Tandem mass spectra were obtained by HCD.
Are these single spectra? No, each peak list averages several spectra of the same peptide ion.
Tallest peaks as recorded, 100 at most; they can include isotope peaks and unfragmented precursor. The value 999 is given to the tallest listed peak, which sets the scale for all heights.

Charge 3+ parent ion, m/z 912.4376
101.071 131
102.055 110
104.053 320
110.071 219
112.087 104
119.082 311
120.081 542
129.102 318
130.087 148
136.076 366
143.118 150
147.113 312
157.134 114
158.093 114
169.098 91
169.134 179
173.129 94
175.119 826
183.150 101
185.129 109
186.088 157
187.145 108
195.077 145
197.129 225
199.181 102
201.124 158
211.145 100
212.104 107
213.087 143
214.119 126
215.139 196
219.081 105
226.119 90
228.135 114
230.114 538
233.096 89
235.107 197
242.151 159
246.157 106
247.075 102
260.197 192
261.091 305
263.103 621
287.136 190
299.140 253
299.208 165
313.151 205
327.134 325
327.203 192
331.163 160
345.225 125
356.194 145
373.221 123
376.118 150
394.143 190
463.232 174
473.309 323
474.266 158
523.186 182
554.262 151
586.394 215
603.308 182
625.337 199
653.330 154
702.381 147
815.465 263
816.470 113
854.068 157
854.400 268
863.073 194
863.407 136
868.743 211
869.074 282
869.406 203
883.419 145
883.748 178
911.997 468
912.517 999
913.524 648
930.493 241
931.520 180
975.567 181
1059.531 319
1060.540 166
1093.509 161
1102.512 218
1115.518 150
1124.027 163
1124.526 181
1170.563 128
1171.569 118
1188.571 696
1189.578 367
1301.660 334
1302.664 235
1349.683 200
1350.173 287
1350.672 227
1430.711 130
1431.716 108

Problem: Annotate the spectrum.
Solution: 175.119 is y1 +R, 246.157 is y2 +A, 345.225 is y3 +V, 474.266 is y4 +E, 603.308 is y5 +E, 702.381 is y6 +V, 815.465 is y7 +L, 930.493 is y8 +D, 1059.531 is y9 +E, 1188.571 is y10 +E, 1301.660 is y11 +I, 1430.711 is y12 +E, 158.093 is y1-NH3, 1170.563 is y10-H2O, 101.071 is a1, 242.151 is internal-AVA, 102.055 is imm(E), 104.053 is imm(M), 112.087 is imm(R-NH3), 120.081 is imm(F), 816.470 is y7+i, 1060.540 is y9+i, 1171.569 is y10-H2O+i, 1189.578 is y10+i, 1302.664 is y11+i, 1431.716 is y12+i

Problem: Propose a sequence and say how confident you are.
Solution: QAVAPSWRFDM[+15.9949]EIEEDLVEEVAR
Confidence: very strong

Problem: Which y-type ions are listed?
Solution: y1, y2, y3, y4, y5, y6, y7, y8, y9, y10, y11 and y12.

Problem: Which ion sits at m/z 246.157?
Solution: It is y2 at m/z 246.157: the last 2 residues (AR), charge 1+.